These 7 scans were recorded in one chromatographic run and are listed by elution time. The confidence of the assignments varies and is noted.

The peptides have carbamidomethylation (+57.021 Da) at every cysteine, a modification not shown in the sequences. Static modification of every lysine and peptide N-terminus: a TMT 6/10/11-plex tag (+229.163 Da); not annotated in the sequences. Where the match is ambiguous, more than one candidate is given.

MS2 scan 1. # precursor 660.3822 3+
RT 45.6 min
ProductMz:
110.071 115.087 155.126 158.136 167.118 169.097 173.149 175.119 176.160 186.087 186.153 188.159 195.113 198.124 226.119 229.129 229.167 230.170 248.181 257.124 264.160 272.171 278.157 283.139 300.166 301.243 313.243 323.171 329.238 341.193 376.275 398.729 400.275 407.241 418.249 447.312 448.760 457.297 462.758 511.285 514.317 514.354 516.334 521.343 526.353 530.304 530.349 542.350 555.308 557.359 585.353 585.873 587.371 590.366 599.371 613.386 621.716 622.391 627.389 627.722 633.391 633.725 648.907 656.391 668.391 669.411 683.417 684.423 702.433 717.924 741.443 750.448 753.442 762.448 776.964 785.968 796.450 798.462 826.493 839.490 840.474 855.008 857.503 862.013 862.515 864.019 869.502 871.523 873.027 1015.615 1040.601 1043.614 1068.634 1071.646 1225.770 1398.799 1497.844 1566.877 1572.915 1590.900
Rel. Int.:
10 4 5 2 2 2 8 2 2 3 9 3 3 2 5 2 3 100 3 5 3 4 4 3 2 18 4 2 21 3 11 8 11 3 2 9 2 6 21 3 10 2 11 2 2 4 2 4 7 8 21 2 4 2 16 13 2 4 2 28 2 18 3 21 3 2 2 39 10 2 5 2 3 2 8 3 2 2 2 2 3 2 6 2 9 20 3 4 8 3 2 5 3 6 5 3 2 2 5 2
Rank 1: VAGGAAPSKPAS(+79.97)AK (confidence 99%)
Calculated mass: 1978.1221 Da | Intensity explained: 57% | Cleavages seen: 12 of 13
Ions assigned:
ion	m/z
whole tag	230.170
y5-H3PO4	684.423
precursor-H3PO4+++	627.722
b1	329.238
b6	656.391
b5	585.353
a1	301.243
b9++	599.371
y8-H3PO4++	613.386
y3-H3PO4	516.334
b2	400.275
y1	376.275
b4	514.317
y2	447.312
a5	557.359
y13-H3PO4++	776.964
b3	457.297
y8-H3PO4	1225.770
y12-H3PO4++	741.443
internal-AGGA	257.124
internal-PSK	542.350
y4-H3PO4	587.371
y9-H3PO4++	648.907
internal-AGG	186.087
b8	840.474
b7	753.442
y6-H3PO4++	521.343
b11++	683.417
internal-KPA	526.353
b9-H2O++	590.366
b12-H3PO4++	717.924

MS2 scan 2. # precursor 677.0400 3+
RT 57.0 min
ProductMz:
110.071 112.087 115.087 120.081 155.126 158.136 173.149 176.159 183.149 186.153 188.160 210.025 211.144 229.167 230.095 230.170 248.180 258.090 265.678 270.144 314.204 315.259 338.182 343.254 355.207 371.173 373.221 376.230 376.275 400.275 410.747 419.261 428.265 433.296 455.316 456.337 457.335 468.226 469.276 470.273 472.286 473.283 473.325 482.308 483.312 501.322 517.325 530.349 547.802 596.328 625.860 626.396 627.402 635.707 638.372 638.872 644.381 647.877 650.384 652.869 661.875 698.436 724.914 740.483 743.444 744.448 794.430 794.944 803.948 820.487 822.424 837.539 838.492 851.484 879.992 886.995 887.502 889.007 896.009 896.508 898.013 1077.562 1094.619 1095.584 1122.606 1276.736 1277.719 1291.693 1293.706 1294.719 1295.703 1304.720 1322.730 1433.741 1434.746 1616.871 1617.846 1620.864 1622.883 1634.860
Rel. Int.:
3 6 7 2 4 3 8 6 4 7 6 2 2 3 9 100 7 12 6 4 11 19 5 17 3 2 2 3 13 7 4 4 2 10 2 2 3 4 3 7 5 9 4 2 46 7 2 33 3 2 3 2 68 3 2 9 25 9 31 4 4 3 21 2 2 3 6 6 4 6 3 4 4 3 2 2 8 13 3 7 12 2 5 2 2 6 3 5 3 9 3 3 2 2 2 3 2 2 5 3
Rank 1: IGT(+79.97)PTRPCPLPPGK (confidence 95%)
Calculated mass: 2028.0997 Da | Intensity explained: 58% | Cleavages seen: 11 of 13
Ions assigned:
ion	m/z
whole tag	230.170
y4	627.402
b3-H3PO4	483.312
y3	530.349
precursor-H3PO4+++	644.381
y11++	724.914
a1	315.259
b1	343.254
y1	376.275
internal-PC	258.090
y4++	314.204
y2	433.296
internal-PC-CO	230.095
b2	400.275
y13-H3PO4++	794.944
y3++	265.678
R-NH3 immonium	112.087
y8	1094.619
y6	837.539
b6-H3PO4++	419.261
b10-H3PO4++	652.869
internal-PL-CO	183.149
internal-PCPL	468.226
y9++	625.860
b8-H3PO4++	547.802
internal-PTR	355.207
b10-H3PO4	1304.720
b9-H3PO4++	596.328
y5	740.483
internal-PL	211.144
internal-CPL	371.173

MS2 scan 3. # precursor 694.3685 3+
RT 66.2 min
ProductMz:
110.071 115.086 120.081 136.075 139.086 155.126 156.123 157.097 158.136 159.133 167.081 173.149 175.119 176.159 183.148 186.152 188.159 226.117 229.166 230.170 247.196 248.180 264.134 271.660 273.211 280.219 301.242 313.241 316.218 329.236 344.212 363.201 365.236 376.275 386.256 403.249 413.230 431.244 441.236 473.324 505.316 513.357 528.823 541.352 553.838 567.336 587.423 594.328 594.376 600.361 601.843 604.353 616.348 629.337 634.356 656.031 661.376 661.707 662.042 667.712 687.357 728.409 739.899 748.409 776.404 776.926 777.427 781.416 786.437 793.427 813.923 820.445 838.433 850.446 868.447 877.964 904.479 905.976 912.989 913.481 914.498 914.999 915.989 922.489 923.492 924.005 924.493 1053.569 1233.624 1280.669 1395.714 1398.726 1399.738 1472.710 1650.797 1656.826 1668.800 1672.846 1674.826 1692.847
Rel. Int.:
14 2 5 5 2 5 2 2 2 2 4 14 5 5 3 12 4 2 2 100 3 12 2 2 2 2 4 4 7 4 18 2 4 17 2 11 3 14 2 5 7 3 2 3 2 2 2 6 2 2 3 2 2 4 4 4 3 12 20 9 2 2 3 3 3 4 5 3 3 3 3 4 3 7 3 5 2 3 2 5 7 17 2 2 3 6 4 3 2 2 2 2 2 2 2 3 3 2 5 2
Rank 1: NSPTFKS(+79.97)FEEK (confidence 99%)
Calculated mass: 2080.0851 Da | Intensity explained: 49% | Cleavages seen: 9 of 10
Ions assigned:
ion	m/z
whole tag	230.170
precursor-H3PO4+++ M+1	662.042
b1	344.212
y1	376.275
b2	431.244
precursor-H3PO4+++	661.707
a2	403.249
y2	505.316
y5-H3PO4	850.446
a1	316.218
F immonium	120.081
y9-H3PO4++ M+1	777.427
y3	634.356
y9-H3PO4++	776.926
y10-H3PO4++	820.445
b4	629.337
b7-H3PO4++	601.843
b5	776.404
y4	781.416
a5	748.409
b9-H3PO4++	739.899
b2-H2O	413.230
b6++	567.336
y8-H3PO4++	728.409
y6-H3PO4++	604.353
y3-H2O	616.348

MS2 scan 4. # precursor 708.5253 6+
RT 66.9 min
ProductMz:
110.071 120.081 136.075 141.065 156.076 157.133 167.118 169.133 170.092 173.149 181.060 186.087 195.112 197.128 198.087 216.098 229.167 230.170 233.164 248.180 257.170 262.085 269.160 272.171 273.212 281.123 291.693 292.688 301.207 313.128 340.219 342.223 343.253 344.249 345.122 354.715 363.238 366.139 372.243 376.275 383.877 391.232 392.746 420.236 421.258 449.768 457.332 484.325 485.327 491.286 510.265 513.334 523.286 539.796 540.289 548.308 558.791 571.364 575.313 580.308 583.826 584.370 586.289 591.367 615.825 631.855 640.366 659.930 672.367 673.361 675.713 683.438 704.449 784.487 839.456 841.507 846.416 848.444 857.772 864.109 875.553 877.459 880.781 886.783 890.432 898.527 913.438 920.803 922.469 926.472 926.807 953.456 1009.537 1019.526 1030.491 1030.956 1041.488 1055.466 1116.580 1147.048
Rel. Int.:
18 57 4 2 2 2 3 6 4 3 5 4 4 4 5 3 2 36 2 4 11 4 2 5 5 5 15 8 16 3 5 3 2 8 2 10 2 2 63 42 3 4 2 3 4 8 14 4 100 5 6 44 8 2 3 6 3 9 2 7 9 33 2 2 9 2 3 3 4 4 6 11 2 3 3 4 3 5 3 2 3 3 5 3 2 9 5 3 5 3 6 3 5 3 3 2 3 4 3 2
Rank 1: AAIPPPVYEEQDRPRS(+79.97)PTGPSNSFLANM(+15.99)GGTVAHK (confidence 80%); or AAIPPPVYEEQDRPRSPTGPSNS(+79.97)FLANM(+15.99)GGTVAHK (confidence 5%); or AAIPPPVYEEQDRPRSPTGPS(+79.97)NSFLANM(+15.99)GGTVAHK (confidence 5%); or AAIPPPVYEEQDRPRSPT(+79.97)GPSNSFLANM(+15.99)GGTVAHK (confidence 5%)
These differ only in where the modification sits.
Ions assigned, taking the likeliest candidate:
ion	m/z
b3	485.327
b2	372.243
F immonium	120.081
y2	513.334
y1	376.275
whole tag	230.170
y3	584.370
H immonium	110.071
b1	301.207
a3	457.332
y2++	257.170
y4	683.438
y7	898.527
y10++	615.825
y10-CH4SO++	583.826
a2	344.249
y3++	292.688
y7++	449.768
y8++	523.286
y9++	580.308
internal-PV-CO	169.133
y9-CH4SO++	548.308
y8-CH4SO++	491.286
a1	273.212
internal-GGT-H2O	198.087
b13++	848.444
b16-H3PO4++	1009.537
y6++	421.258
internal-AN	186.087
y6	841.507
internal-PV	197.128
Y immonium	136.075
internal-NM(+15.99)	262.085
internal-PPPV	391.232
internal-PP	195.112
y11++	672.367
y5	784.487
internal-PP-CO	167.118
y4++	342.223
y11-CH4SO++	640.366
internal-GGT	216.098
b7	875.553
b22+++	890.432
y5++	392.746
internal-PPVYE	586.289

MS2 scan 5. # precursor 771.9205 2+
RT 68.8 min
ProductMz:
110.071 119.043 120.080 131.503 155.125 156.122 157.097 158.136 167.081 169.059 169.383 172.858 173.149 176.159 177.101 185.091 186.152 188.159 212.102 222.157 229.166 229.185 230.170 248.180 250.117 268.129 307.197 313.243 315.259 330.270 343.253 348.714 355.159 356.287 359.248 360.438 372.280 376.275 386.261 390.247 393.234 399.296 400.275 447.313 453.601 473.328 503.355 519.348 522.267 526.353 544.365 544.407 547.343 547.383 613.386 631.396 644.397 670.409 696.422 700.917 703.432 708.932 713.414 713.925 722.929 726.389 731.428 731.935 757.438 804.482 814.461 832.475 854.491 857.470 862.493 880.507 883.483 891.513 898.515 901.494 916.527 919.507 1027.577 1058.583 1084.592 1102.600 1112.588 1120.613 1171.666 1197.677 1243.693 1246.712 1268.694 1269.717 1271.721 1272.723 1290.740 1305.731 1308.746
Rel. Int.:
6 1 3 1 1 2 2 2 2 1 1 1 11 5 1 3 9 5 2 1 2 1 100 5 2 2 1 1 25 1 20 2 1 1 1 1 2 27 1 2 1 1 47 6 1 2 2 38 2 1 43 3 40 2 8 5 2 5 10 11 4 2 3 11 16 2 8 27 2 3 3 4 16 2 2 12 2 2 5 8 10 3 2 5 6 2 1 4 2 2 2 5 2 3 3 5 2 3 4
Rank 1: IGFPSTS(+79.97)PAK (confidence 95%)
Calculated mass: 1541.8260 Da | Intensity explained: 62% | Cleavages seen: 9 of 9
Ions assigned:
ion	m/z
whole tag	230.170
b2	400.275
y3	544.365
b3	547.343
a3	519.348
y1	376.275
a1	315.259
b1	343.253
precursor-H3PO4++	722.929
b7-H3PO4	901.494
b5	731.428
y4-H3PO4	613.386
y2	447.313
y7-H3PO4	898.515
b6	832.475
a5	703.432
F immonium	120.080
a6	804.482
internal-PS	185.091
b5-H2O	713.414
b6-H2O	814.461
b4	644.397
y9-H3PO4	1102.600
a2	372.280
internal-PS-CO	157.097
internal-PS-H2O	167.081
y1-NH3	359.248
y3-H2O	526.353

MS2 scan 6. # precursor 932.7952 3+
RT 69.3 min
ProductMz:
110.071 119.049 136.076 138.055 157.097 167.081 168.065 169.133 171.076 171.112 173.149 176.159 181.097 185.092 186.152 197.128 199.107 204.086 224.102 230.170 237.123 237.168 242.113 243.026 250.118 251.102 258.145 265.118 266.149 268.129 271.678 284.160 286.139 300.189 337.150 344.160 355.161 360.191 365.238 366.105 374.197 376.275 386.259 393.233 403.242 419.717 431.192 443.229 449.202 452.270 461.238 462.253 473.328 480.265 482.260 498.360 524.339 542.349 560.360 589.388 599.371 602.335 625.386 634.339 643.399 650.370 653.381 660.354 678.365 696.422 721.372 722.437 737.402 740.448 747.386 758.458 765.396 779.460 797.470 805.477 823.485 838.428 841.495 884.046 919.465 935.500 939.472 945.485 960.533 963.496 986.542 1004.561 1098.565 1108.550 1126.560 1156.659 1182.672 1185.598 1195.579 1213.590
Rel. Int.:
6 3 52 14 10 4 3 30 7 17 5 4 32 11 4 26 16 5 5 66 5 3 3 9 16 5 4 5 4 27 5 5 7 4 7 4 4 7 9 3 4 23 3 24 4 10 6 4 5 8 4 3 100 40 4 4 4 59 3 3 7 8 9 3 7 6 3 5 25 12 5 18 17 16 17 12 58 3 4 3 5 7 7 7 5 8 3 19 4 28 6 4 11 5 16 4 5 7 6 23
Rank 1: YSPTSPTYSPTSPVYTPTS(+79.97)PK (confidence 95%)
Calculated mass: 2795.3712 Da | Intensity explained: 78% | Cleavages seen: 11 of 20
Ions assigned:
ion	m/z
y2	473.328
whole tag	230.170
y3-H3PO4	542.349
b5	765.396
Y immonium	136.076
b2	480.265
internal-PT-H2O	181.097
internal-PV-CO	169.133
b7	963.496
internal-SPT-H2O	268.129
internal-PV	197.128
b4	678.365
b1	393.233
b9	1213.590
y1	376.275
b7-H2O	945.485
b5-H2O	747.386
a5	737.402
internal-PT-CO	171.112
y5-H3PO4	740.448
b8	1126.560
internal-PT	199.107
a8	1098.565
internal-SP	185.092
y5++	419.717
internal-SP-CO	157.097
a1	365.238
a2	452.270
a7	935.500
a9	1185.598
internal-PVY	360.191
y6-H3PO4	841.495
y5	838.428
internal-SPT	286.139
y4-H3PO4	643.399
b9-H2O	1195.579
a4	650.370
internal-SPV	284.160
y3-H3PO4++	271.678
b8-H2O	1108.550
b4-H2O	660.354
internal-YS	251.102
internal-TY	265.118
internal-SPTY	449.202
internal-TY-CO	237.123
internal-PTSPV	482.260
internal-SPV-H2O	266.149
y7-H3PO4	1004.561
y6-H2O++	461.238
internal-SP-H2O	167.081
internal-PTS(+79.97)	366.105
y2++	237.168
b2-H2O	462.253
y6	939.472

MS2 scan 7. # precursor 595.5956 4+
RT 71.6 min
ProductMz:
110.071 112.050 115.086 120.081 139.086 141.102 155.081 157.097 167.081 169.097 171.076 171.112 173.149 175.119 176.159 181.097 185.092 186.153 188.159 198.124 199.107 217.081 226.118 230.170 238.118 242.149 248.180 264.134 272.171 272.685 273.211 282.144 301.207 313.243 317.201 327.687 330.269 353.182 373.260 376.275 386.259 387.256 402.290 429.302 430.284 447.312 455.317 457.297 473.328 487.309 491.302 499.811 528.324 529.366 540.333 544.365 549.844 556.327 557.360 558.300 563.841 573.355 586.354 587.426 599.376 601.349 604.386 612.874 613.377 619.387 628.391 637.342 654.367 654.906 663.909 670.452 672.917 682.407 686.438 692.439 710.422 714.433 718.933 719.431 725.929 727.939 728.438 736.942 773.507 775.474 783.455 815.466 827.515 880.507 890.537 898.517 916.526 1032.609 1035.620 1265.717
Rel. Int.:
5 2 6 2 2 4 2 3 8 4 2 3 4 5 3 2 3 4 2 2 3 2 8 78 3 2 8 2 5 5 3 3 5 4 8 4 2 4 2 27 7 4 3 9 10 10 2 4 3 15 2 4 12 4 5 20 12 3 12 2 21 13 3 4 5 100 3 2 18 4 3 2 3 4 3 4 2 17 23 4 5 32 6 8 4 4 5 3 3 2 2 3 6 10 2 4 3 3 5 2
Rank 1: SLGNILQAKPTSS(+79.97)PAK (confidence 85%); or SLGNILQAKPTS(+79.97)SPAK (confidence 5%)
These differ only in where the modification sits.
Calculated mass: 2378.3543 Da | Intensity explained: 53% | Cleavages seen: 10 of 15
Ions assigned, taking the likeliest candidate:
ion	m/z
b4	601.349
whole tag	230.170
b5	714.433
y1	376.275
a5	686.438
y3	544.365
b3	487.309
a4	573.355
internal-QAK	557.360
y2	447.312
b2	430.284
y2-H2O	429.302
b1	317.201
b6	827.515
y10-H3PO4++ M+1	728.438
y3++	272.685
y10-H3PO4++	727.939
b9++	692.439
y7-H3PO4	898.517
y9-H3PO4++	663.909
y8-H3PO4++	628.391
a2	402.290

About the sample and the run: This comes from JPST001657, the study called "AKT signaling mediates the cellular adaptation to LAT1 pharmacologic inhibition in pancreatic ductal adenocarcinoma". Species of origin: Homo sapiens. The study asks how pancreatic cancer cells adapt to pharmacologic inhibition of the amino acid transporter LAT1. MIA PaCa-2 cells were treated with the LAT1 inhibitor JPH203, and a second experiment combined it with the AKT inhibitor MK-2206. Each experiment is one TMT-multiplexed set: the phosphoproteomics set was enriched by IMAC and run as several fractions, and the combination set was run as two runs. Peptides were generated by digestion with trypsin. MS instrument: Q Exactive.